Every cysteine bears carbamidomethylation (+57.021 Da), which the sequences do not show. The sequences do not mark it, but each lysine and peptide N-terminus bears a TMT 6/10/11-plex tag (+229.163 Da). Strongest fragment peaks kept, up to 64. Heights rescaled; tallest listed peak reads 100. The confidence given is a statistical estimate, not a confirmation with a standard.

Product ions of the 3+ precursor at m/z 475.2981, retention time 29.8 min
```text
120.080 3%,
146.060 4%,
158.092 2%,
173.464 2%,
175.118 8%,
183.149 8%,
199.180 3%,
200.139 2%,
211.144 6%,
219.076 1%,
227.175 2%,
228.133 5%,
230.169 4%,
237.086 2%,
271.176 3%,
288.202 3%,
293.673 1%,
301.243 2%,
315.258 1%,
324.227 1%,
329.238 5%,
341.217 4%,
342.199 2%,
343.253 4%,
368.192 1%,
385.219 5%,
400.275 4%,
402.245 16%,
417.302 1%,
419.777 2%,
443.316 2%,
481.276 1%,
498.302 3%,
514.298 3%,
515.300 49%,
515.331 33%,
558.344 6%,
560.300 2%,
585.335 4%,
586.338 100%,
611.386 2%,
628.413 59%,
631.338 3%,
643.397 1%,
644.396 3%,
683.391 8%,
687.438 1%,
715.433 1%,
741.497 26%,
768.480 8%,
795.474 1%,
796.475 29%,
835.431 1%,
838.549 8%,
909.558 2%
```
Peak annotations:
175.118	y1
288.202	y2
402.245	y3
515.331	y4
628.413	y5
741.497	y6
838.549	y7
419.777	y7 2+
329.238	b1
400.275	b2
515.300	b3
586.338	b4
683.391	b5
796.475	b6
909.558	b7
158.092	y1-NH3
271.176	y2-NH3
385.219	y3-NH3
498.302	y4-NH3
611.386	y5-NH3
301.243	a1
558.344	a4
768.480	a6
183.149	internal PL-CO
199.180	internal LI-CO
200.139	internal LN-CO
211.144	internal PL
227.175	internal LI
228.133	internal LN
324.227	internal PLI
341.217	internal ILN
230.169	whole tag
Possible peptides:
- VADAPLILNLR 0.99
Mods: only the fixed ones
Elemental formula: C62[13C]4H115N16[15N]O17
Theoretical neutral mass: 1422.8761 Da
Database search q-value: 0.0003
Residues whose order the peaks leave open: none

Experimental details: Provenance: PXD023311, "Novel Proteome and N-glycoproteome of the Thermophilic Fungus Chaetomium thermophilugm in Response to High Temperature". The biological material was derived from Thermochaetoides thermophila. Sample details: strain: CGMCC 3.17990; material: mycelium; medium: CCM medium; time: 3 days growth; temperature: 30, 50 and 55 °C mixed in one TMT set; fraction: 1. Proteins were digested with trypsin. Acquired on Q Exactive Plus with HCD.